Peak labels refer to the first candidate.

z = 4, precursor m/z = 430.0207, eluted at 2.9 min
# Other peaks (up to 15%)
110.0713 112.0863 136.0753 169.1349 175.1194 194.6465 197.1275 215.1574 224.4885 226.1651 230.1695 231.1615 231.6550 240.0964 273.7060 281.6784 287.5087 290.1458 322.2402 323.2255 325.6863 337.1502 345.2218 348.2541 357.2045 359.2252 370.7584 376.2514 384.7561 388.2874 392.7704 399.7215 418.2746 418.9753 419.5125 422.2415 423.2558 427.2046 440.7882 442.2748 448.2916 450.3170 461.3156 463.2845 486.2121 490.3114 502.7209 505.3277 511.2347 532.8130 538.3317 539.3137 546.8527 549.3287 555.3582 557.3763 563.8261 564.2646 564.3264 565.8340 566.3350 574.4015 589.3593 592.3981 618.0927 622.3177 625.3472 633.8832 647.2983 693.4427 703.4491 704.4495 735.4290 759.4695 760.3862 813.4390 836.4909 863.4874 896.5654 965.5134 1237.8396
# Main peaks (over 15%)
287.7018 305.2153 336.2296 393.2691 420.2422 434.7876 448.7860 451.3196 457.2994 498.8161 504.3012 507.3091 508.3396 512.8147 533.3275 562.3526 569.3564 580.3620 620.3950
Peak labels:
- imm(R-NH3), 112.0863
- y1²⁺, 226.1651
- b1²⁺, 231.1615
- y2-H2O²⁺, 281.6784
- b2²⁺, 287.7018
- whole tag, 305.2153
- b3²⁺, 336.2296
- b4²⁺, 384.7561
- b5²⁺, 448.7860
- y1, 451.3196
- b1, 461.3156
- b6-NH3²⁺, 504.3012
- b6²⁺, 512.8147
- b2-NH3, 557.3763
- y2-H2O, 562.3526
- y7-NH3²⁺, 563.8261
- b7²⁺, 569.3564
- b2, 574.4015
- y2, 580.3620
- b8²⁺, 633.8832
- y3, 693.4427
- b5, 896.5654
Ranked matches:
* (tmtpro)-RLPPQQIEK(tmtpro)	99%
Calculated mass: 1716.0543 Da
Mass error: -0.4 ppm
Intensity explained: 48%
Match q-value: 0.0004
Protein match: F-actin-capping protein subunit beta (CAPZB, P47756)
Protein positions: 15-23
Order not shown by the fragments: none

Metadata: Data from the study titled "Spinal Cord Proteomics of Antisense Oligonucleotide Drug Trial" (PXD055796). The sample material stems from Homo sapiens. Urea lysis, LysC/trypsin digestion, HLB desalting, TMT labelling with a pooled internal standard per batch, high-pH reversed-phase offline fractionation, nano C18 180-min gradient, data-dependent HCD MS/MS on Orbitrap Astral. Recorded for this sample: run type: fraction series; material: spinal cord tissue; extract: high-pH reversed-phase peptide fraction; fraction: 05. The protein sample was treated with trypsin for digestion. MS/MS on Orbitrap Astral, fragmentation by HCD.